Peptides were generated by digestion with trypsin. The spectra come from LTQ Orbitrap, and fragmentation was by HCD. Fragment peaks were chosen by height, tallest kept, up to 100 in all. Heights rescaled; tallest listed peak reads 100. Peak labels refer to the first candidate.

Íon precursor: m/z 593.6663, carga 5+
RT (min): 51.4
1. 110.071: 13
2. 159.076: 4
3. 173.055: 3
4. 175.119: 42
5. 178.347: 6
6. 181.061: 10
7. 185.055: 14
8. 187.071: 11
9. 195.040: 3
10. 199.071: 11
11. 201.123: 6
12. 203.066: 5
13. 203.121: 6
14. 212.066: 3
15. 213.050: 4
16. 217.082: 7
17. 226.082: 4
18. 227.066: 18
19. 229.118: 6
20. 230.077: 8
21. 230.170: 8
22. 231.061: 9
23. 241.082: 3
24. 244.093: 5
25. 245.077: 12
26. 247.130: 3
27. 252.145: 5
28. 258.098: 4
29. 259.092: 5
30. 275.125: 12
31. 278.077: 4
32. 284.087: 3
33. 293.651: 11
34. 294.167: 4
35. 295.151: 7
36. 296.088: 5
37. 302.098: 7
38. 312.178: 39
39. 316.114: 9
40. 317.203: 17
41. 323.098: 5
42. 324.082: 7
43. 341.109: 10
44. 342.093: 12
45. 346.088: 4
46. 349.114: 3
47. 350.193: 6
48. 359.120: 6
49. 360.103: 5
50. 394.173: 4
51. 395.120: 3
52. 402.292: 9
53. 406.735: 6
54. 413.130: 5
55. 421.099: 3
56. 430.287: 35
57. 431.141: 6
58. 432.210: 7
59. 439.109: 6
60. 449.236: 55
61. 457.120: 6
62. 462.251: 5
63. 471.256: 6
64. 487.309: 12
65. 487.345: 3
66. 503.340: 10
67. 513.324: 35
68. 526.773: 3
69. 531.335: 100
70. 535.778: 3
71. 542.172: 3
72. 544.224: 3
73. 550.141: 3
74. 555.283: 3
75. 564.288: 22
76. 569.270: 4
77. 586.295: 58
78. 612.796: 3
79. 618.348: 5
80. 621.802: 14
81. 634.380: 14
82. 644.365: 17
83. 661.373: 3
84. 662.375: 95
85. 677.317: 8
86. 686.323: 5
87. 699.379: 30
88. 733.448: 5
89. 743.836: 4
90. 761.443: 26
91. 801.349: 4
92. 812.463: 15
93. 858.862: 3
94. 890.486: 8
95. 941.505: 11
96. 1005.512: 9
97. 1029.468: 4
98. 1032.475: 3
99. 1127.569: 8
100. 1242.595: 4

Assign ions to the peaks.
531.335 is b3 | 662.375 is b4 | 586.295 is y4 | 449.236 is y3 | 175.119 is y1 | 312.178 is y2 | 513.324 is b3-H2O | 430.287 is b2 | 699.379 is y5 | 761.443 is b5 | 564.288 is y9^2 | 227.066 is internal ED-H2O | 644.365 is b4-H2O | 317.203 is b1 | 812.463 is y6 | 634.380 is a4 | 621.802 is y10^2 | 110.071 is H immonium | 245.077 is internal ED | 342.093 is internal EDD-H2O | 275.125 is internal HH | 187.071 is internal GE | 941.505 is y7 | 293.651 is y4^2 | 341.109 is internal EDN-H2O | 503.340 is a3 | 231.061 is internal DD | 402.292 is a2 | 1005.512 is b7 | 316.114 is internal GEE | 890.486 is b6 | 230.170 is cleaved tag | 230.077 is internal DN | 1127.569 is y9 | 677.317 is y11-H2O^2 | 217.082 is internal ED-CO | 302.098 is internal EDG | 295.151 is y2-NH3 | 432.210 is y3-NH3 | 471.256 is y7^2 | 406.735 is y6^2 | 431.141 is internal EDGE | 359.120 is internal EDN | 229.118 is internal VE | 350.193 is y5^2 | 201.123 is internal VE-CO | 244.093 is internal NE | 462.251 is y7-H2O^2 | 203.066 is internal DD-CO | 686.323 is y11^2 | 733.448 is a5 | 360.103 is internal EDD | 259.092 is internal EE | 743.836 is y12^2 | 226.082 is internal NE-H2O | 1242.595 is y10 | 159.076 is internal GE-CO | 569.270 is y4-NH3 | 801.349 is y13^2 | 294.167 is y2-H2O | 346.088 is internal DDD | 247.130 is internal HH-CO | 858.862 is y14^2 | 173.055 is internal DG | 555.283 is y9-H2O^2 | 284.087 is internal EDG-H2O | 535.778 is y8^2 | 241.082 is internal EE-H2O | 526.773 is y8-H2O^2 | 612.796 is y10-H2O^2

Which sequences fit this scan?
1) (tmt)-SLTMVEDNEDDDEDGEELLHHHR (0.99)

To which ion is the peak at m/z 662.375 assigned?
The ion observed at m/z 662.375 is b4. It represents the first 4 residues (SLTM), charge 1+.

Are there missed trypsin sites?
No missed cleavages.

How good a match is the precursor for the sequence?
The m/z calculates to 593.6681, so the error is -3.1 ppm.